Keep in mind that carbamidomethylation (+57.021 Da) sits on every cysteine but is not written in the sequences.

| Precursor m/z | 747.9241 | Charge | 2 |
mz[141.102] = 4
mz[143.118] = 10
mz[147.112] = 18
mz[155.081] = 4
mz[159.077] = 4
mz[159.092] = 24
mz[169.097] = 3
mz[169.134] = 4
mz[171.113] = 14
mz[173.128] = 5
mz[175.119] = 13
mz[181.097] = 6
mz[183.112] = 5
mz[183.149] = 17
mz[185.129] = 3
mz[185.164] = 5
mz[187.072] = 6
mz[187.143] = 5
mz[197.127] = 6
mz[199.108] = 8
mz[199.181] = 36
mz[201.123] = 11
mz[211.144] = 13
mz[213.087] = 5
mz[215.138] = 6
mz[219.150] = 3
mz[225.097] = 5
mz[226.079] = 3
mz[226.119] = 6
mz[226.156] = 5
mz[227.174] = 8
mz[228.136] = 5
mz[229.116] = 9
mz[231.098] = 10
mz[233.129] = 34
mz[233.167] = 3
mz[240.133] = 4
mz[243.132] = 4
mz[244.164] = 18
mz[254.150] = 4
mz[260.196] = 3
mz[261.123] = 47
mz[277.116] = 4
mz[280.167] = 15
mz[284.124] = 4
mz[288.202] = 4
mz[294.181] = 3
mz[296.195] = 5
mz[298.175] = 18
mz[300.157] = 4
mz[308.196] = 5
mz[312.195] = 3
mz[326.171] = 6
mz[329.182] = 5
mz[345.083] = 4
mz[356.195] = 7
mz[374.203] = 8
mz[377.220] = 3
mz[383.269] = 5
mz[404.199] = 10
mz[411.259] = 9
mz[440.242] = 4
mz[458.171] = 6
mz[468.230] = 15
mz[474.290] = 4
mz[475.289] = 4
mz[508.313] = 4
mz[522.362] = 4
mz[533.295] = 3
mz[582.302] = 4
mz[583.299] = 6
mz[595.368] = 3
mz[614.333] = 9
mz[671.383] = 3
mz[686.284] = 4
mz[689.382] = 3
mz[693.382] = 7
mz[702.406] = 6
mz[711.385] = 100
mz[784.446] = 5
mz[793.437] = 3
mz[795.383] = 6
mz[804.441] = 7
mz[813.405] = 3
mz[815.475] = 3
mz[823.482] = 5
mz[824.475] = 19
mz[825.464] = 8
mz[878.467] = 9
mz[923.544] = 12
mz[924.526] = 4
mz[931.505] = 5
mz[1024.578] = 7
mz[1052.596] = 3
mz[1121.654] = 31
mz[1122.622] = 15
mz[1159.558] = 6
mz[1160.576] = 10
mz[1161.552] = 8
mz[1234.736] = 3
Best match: YPLPTVLPPLCPK (99%)
Mods: only the fixed ones
Formula: C72H115N15O17S
Error: +1.4 ppm
Share of listed intensity explained: 45%
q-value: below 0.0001
Source protein: Ciliary microtubule inner protein 2C (CIMIP2C, A6NJV1)
Organism: Homo sapiens
Interpreted peaks:
- y1, 147.112
- y2-H2O, 226.156
- a2, 233.129
- y2, 244.164
- b2, 261.123
- int(PTV-H2O), 280.167
- int(PTV), 298.175
- int(PLP), 308.196
- y6²⁺, 356.195
- b3, 374.203
- y3, 404.199
- int(LPTV), 411.259
- int(PPLC), 468.230
- int(PLPTV), 508.313
- y5, 614.333
- b6, 671.383
- y6, 711.385
- b7, 784.446
- y7, 824.475
- y8, 923.544
- y9, 1024.578
- y10, 1121.654
- y11, 1234.736

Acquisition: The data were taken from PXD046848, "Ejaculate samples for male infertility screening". Species sampled: Homo sapiens. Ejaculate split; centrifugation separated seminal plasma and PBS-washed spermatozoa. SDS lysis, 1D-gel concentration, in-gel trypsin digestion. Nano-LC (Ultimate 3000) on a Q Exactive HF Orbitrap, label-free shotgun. Experimental condition: material: whole ejaculate; clinical group: healthy normozoospermic fertile. The protease used was trypsin. What were the spectra measured on? Q Exactive HF.